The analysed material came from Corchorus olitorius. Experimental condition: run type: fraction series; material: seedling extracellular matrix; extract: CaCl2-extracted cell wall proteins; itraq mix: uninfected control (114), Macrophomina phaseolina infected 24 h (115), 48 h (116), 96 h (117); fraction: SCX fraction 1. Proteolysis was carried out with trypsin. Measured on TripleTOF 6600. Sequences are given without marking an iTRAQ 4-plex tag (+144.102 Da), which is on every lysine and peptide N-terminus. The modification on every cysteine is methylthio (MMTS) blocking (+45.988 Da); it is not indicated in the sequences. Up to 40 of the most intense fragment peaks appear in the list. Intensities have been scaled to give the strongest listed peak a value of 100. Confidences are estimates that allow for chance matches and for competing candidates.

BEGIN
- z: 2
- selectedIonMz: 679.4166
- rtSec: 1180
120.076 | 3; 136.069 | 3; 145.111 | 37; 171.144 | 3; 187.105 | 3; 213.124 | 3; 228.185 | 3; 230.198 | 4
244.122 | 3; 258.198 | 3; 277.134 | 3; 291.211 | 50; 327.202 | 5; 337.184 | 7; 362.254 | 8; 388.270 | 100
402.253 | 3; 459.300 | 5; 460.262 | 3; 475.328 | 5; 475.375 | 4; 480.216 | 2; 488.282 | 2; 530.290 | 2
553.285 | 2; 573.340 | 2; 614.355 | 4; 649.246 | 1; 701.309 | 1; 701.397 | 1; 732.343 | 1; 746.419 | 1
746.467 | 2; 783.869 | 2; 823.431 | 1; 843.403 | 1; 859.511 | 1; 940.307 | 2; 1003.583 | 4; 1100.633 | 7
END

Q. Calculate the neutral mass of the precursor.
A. The neutral mass is 1356.819 Da, from (m/z − 1.00728) × 2.

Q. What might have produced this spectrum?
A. IPGSISSLAPK
Confidence: 95%

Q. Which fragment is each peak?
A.
m/z 230.20: a1
m/z 258.20: b1
m/z 291.21: y1
m/z 388.27: y2
m/z 459.30: y3
m/z 746.47: y6
m/z 1003.58: y9
m/z 1100.63: y10

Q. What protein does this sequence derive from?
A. Leucine-rich repeat-containing N-terminal plant-type domain-containing protein (COLO4_30249, A0A1R3H9S0), residues 242 to 252.

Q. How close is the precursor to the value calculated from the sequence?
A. Since the calculated m/z is 679.4183, the error works out to -2.5 ppm.

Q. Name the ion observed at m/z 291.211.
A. What appears at m/z 291.211 is y1, namely the last residue (K), charge 1+.

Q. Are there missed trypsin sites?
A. No missed sites.